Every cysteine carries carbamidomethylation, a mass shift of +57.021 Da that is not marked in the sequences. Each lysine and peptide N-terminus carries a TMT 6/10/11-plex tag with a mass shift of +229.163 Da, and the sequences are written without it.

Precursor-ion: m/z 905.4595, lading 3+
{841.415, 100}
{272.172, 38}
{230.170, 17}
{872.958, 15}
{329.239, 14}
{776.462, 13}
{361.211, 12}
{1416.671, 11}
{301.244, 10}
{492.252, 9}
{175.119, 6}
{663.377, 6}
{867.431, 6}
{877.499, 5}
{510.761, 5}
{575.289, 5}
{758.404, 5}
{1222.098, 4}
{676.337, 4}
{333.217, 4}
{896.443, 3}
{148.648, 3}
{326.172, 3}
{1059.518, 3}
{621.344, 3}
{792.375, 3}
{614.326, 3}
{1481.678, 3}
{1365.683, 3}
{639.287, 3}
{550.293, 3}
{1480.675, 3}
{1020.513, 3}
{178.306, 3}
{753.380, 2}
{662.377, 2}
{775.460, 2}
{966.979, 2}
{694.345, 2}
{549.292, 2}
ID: MYQRPDMITPGVDAQGQPLDPR, high, 90%
Modified residues: only the fixed ones
Chemical formula: C114[13C]4H189N32[15N]O36S2
Theoretical neutral mass: 2713.3519 Da
Precursor error: +1.8 ppm
Matched intensity: 32%
Bonds covered: 8 of 21
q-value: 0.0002
Measured neutral mass: 2713.357 Da
Stretches of unproven order: Y2-D6, M7-T9, P10-D13, A14-Q15, G16-Q17, P18-D20
Explained peaks: 175.119 y1; 272.172 y2; 361.211 b1; 1020.513 b6; 510.761 b6^2; 1365.683 b9; 867.431 b13^2; 966.979 b15^2; 1059.518 b17^2; 1222.098 b20^2; 896.443 y17-H2O^2; 333.217 a1; 326.172 int. PLD; 230.170 cleaved tag

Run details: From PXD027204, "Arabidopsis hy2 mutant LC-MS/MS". The sample material stems from Arabidopsis thaliana. Recorded for this sample: strain: Col-4; material: seedlings; genotype: wild type; medium: half-strength Murashige and Skoog, 1% sucrose, agar; fraction: 5. Enzyme used for proteolysis: trypsin. Peptides were fragmented with HCD and the spectra were recorded on Orbitrap Fusion Lumos.